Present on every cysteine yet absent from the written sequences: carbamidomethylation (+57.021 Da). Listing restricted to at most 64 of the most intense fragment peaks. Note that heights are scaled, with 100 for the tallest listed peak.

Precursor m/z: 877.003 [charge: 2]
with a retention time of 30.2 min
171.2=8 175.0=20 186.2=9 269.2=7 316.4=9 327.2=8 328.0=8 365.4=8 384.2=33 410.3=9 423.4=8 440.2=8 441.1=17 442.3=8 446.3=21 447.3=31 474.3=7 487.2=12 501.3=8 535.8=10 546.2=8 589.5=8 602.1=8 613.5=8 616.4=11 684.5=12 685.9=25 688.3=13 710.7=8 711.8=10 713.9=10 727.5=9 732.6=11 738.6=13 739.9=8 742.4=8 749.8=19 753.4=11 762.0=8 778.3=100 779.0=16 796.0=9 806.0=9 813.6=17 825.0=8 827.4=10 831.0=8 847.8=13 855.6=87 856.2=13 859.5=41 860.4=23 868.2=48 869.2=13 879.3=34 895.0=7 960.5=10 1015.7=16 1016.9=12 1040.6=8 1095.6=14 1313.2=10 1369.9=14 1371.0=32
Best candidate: TPGKGPTVGKITEAQLR
How sure: 99%
Not ruled out: -
Cleavages seen: 8 of 16 | Observed mass: 1751.991 Da | Residues whose order the peaks leave open: T1-P2, P6-V8, G9-T12, A14-L16
Fragment annotation: 778.3 = y15^2 | 868.2 = prec-H2O^2 | 384.2 = b4 | 175.0 = y1 | 749.8 = y14^2 | 441.1 = b5 | 1015.7 = y9 | 1369.9 = y13 | 738.6 = b8 | 1016.9 = y9 isotope | 487.2 = y4 | 616.4 = y5 | 171.2 = a2 | 423.4 = b5-H2O

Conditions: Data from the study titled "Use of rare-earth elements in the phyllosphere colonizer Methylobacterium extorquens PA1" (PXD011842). The sample derives from Methylorubrum extorquens PA1. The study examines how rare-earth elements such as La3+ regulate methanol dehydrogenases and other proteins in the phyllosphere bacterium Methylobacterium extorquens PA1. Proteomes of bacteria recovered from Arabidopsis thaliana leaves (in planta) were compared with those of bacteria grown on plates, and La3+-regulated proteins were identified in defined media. Sample conditions: strain: PA1; material: bacterial cells. enzyme=trypsin. Data were collected with HCD fragmentation on Orbitrap Fusion. The fragment scans are low resolution (about ±0.5 m/z).